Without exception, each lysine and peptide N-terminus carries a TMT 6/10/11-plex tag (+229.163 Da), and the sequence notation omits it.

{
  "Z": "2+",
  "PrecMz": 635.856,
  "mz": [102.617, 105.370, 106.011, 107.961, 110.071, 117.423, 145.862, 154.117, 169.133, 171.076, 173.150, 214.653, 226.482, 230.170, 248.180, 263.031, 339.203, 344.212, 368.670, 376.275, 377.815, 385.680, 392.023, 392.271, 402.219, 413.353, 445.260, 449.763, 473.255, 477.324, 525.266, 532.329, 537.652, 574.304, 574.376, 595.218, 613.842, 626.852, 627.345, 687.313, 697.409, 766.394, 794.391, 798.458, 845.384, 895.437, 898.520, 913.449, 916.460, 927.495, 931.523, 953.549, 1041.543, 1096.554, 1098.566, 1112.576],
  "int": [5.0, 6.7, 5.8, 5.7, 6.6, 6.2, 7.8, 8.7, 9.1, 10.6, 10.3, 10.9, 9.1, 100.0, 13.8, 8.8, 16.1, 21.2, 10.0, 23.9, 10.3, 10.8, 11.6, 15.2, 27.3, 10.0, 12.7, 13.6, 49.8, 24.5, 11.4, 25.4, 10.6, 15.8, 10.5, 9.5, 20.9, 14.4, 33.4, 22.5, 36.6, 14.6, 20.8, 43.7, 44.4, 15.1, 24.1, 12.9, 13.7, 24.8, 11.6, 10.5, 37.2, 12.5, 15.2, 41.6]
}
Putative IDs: {"NETGYTK": "98%"}
Formula: C50[13C]8H93N11[15N]2O18 | Matched intensity: 44% | Cleavages seen: 5 of 6 | Protein's organism: Canis lupus | Observed mass: 1269.697 Da | Order not shown by the fragments: G4-Y5
Peak assignments: 376.275 y1; 477.324 y2; 697.409 y4; 798.458 y5; 927.495 y6; 344.212 b1; 473.255 b2; 574.304 b3; 794.391 b5; 895.437 b6; 445.260 a2; 766.394 a5; 626.852 precursor-18(2+); 627.345 precursor-17(2+); 230.170 cleaved tag

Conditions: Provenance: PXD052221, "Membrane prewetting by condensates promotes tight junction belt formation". Organism of origin: Canis lupus familiaris. Time-resolved APEX2 proximity proteomics of ZO-1 in MDCK-II cells after a calcium switch, to follow how tight junction composition changes during belt assembly. Samples are compared with the calcium-depleted state (time zero) using TMT10plex labelling. Experimental condition: strain: MDCK-II. Proteins were cut into peptides with trypsin. Acquisition was done on Orbitrap Fusion Lumos.